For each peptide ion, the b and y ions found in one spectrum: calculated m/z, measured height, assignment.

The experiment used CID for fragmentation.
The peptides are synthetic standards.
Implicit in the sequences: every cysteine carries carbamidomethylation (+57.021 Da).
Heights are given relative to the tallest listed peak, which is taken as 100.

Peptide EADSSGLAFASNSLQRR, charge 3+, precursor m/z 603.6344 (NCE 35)
387.222 2 y6++
430.738 5 y7++
466.257 12 y8++
539.791 31 y9++
575.310 45 y10++
631.852 9 y11++
660.284 100 b7+
703.879 51 y13++
731.321 1 b8+
747.395 30 y14++
804.908 26 y15++
840.427 1 y16++
860.470 2 y7+
931.507 1 y8+

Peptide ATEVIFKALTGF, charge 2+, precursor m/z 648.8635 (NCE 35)
223.108 15 y2+
302.135 8 b3+
324.155 37 y3+
401.203 33 b4+
437.239 6 y4+
487.289 2 b9++
508.277 14 y5+
514.287 44 b5+
537.813 9 b10++
562.821 10 y10++
566.324 13 b11++
613.345 5 y11++
636.372 29 y6+
661.356 13 b6+
783.440 95 y7+
789.451 13 b7+
860.488 10 b8+
896.524 61 y8+
973.572 100 b9+
995.592 13 y9+
1074.619 45 b10+
1124.635 4 y10+
1131.641 9 b11+

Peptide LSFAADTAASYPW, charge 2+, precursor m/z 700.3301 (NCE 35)
205.097 7 y1+
302.150 100 y2+
348.192 2 b3+
419.229 4 b4+
465.213 32 y3+
490.266 10 b5+
552.245 25 y4+
605.293 20 b6+
623.282 31 y5+
694.320 12 y6+
706.341 5 b7+
777.378 27 b8+
795.367 19 y7+
848.415 37 b9+
910.394 17 y8+
935.447 27 b10+
981.431 8 y9+
1052.468 4 y10+
1098.510 52 b11+
1195.563 26 b12+

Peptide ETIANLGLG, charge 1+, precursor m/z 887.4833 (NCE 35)
473.272 15 y5+
529.262 13 b5+
544.309 15 y6+
642.346 64 b6+
657.393 13 y7+
699.367 23 b7+
812.451 100 b8+

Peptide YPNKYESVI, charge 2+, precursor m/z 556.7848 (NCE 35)
231.170 6 y2+
261.123 9 b2+
318.202 2 y3+
333.666 1 b5++
369.705 5 y6++
375.166 2 b3+
398.187 6 b6++
426.727 40 y7++
441.703 11 b7++
447.245 2 y4+
475.253 33 y8++
491.237 100 b8++
503.261 9 b4+
610.308 2 y5+
666.325 2 b5+
738.403 3 y6+
795.367 13 b6+
852.446 15 y7+
882.399 9 b7+
949.499 5 y8+
981.468 27 b8+

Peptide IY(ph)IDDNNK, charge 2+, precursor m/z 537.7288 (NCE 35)
261.156 2 y2+
357.121 76 b2+
375.199 15 y3+
470.205 16 b3+
481.187 2 y7++
490.226 18 y4+
585.232 13 b4+
605.253 28 y5+
700.259 14 b5+
718.337 100 y6+
814.302 4 b6+
928.345 4 b7+
961.366 21 y7+

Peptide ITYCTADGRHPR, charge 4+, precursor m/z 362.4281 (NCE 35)
175.119 2 y1+
208.123 9 y5+++
215.139 19 b2+
270.144 4 y7+++
272.172 2 y2+
303.827 4 y8+++
311.680 41 y5++
357.170 7 y9+++
369.194 52 y6++
392.514 2 b10+++
404.712 44 y7++
409.231 7 y3+
411.524 100 y10+++
445.207 63 y11+++
455.236 17 y8++
535.251 26 y9++
538.233 4 b4+
622.353 2 y5+
639.281 6 b5+

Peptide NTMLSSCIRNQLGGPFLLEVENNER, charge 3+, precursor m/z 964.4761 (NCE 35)
304.162 3 y2+
347.138 4 b3+
418.204 5 y3+
445.204 2 y7++
460.222 4 b4+
501.746 2 y8++
532.247 23 y4+
547.254 3 b5+
558.288 2 y9++
631.822 2 y10++
653.306 14 b11++
661.290 46 y5+
680.349 11 y11++
708.859 15 y12++
709.848 26 b12++
737.370 15 y13++
738.358 9 b13++
760.358 40 y6+
766.869 6 b14++
793.912 7 y14++
794.317 14 b7+
815.395 3 b15++
857.942 11 y15++
888.930 8 b16++
889.401 86 y7+
907.401 10 b8+
914.963 13 y16++
945.472 54 b17++
993.014 46 y17++
1002.485 100 y8+
1049.556 8 y18++
1063.502 13 b9+
1066.535 35 b19++
1115.569 28 y9+
1129.571 9 y19++
1173.087 13 y20++
1177.545 5 b10+
1180.590 21 b21++
1216.603 68 y21++
1237.612 13 b22++
1262.638 2 y10+
1273.145 39 y22++
1305.604 9 b11+
1338.665 25 y23++
1359.155 3 b24++
1359.690 23 y11+
1389.189 1 y24++
1416.712 7 y12+
1418.688 22 b12+
1473.733 22 y13+
1475.709 19 b13+
1532.731 11 b14+
1586.817 4 y14+

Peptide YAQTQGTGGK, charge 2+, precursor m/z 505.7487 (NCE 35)
147.113 3 y1+
204.134 7 y2+
210.116 2 y5++
235.108 37 b2+
261.156 16 y3+
274.145 1 y6++
324.669 1 y7++
362.203 8 y4+
363.166 29 b3+
388.698 52 y8++
419.225 61 y5+
424.217 12 y9++
464.214 16 b4+
547.283 25 y6+
592.273 20 b5+
648.331 100 y7+
649.294 28 b6+
750.342 6 b7+
776.390 84 y8+
807.363 8 b8+
847.427 16 y9+
864.385 4 b9+